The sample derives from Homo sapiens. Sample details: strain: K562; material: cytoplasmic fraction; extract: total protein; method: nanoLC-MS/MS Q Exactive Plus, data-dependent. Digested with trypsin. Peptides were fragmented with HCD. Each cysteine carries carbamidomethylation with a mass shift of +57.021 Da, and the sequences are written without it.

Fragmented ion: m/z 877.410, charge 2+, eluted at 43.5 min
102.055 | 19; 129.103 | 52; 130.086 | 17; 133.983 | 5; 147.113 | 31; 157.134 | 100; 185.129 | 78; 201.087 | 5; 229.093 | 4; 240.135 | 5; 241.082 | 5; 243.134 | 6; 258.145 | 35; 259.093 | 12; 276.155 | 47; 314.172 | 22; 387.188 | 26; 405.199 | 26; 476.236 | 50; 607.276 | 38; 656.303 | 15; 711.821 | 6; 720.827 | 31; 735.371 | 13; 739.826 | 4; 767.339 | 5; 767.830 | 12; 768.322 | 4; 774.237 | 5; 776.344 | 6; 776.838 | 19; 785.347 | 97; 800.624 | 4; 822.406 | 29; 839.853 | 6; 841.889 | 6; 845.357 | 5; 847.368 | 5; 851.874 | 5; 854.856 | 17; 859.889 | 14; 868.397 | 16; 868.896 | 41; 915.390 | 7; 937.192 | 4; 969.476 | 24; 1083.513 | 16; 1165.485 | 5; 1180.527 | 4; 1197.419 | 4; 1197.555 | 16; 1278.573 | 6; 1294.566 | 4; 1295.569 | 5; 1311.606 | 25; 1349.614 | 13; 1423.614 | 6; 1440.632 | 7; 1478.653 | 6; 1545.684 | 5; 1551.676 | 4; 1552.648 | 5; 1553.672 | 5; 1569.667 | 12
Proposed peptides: {"AIEENNNFSKMAEEK": 0.70, "ALEENNNFSKMAEEK": 0.25}
Mass alone cannot separate the I and L versions.
Precursor neutral mass: 1752.805 Da
Explained peaks for the leading candidate: 157.134 is a2; 785.347 is b7; 185.129 is b2; 129.103 is y1-18; 476.236 is y4; 276.155 is y2; 868.896 is p-17^2; 607.276 is y5; 258.145 is y2-18; 147.113 is y1; 720.827 is y12^2; 822.406 is y7; 387.188 is y3-18; 405.199 is y3; 1311.606 is y11; 969.476 is y8; 314.172 is b3; 776.838 is y13-17^2; 102.055 is imm E; 130.086 is y1-17; 868.397 is p-18^2; 1083.513 is y9; 1197.555 is y10; 656.303 is y11^2; 1349.614 is b12; 735.371 is y6; 259.093 is int EE; 1440.632 is y12; 915.390 is b8-17; 711.821 is y12-18^2; 841.889 is y14^2; 1278.573 is b11; 1423.614 is y12-17; 776.344 is y13-18^2; 1478.653 is b13; 243.134 is int IE; 1295.569 is y11-17 M+1; 767.339 is b7-18; 241.082 is int EE-18; 201.087 is int AE; 1552.648 is y13-17; 1294.566 is y11-17; 1551.676 is y13-18; 229.093 is int NN; 739.826 is b13^2; 768.322 is b7-17; 1180.527 is y10-17